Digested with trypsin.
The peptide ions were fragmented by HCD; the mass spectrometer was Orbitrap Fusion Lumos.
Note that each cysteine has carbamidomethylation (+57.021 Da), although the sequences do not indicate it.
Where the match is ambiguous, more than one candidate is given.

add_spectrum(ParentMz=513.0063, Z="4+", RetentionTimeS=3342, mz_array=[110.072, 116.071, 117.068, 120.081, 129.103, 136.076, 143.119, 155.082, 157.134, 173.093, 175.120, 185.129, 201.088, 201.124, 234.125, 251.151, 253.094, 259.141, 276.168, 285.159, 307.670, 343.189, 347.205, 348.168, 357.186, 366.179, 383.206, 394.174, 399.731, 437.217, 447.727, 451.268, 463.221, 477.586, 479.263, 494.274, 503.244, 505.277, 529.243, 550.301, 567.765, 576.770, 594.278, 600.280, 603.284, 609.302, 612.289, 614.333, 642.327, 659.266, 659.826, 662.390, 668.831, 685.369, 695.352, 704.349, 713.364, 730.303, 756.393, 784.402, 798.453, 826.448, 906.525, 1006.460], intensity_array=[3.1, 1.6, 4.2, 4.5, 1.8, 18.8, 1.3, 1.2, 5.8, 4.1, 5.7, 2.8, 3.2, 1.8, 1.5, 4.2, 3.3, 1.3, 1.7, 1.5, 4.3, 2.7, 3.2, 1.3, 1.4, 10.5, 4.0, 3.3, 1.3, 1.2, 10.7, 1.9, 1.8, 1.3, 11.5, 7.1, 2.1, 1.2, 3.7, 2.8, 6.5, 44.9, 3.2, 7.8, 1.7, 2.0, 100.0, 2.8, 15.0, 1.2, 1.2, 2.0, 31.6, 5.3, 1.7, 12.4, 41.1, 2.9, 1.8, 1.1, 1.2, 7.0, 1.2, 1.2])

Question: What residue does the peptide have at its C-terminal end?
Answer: Arginine, R.

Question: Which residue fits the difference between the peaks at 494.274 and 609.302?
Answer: The gap equals 115.028 and corresponds to aspartate (D), which has a residue mass of 115.027.

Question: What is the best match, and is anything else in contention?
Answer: IHDLYALAEEERDFATR - 99%

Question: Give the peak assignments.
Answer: 110.072 immonium H, 120.081 immonium F, 136.076 immonium Y, 155.082 int(AT-H2O), 157.134 int(AL-CO), 173.093 int(AT), 175.120 y_1, 185.129 int(AL), 201.088 int(AE), 251.151 b_2, 253.094 int(HD), 259.141 y_2-NH3, 276.168 y_2, 347.205 y_3, 348.168 b_3-H2O, 357.186 b_6^2, 366.179 b_3, 383.206 y_6^2, 447.727 y_7^2, 451.268 a_4, 463.221 int(DLYA), 479.263 b_4, 494.274 y_4, 503.244 y_8-H2O^2, 529.243 int(HDLY), 567.765 y_9-H2O^2, 576.770 y_9^2, 603.284 y_10-H2O^2, 609.302 y_5, 612.289 y_10^2, 614.333 a_5, 642.327 b_5, 659.826 y_11-H2O^2, 668.831 y_11^2, 685.369 a_6, 695.352 b_6-H2O, 704.349 y_12^2, 713.364 b_6, 798.453 a_7, 826.448 b_7, 1006.460 y_8-NH3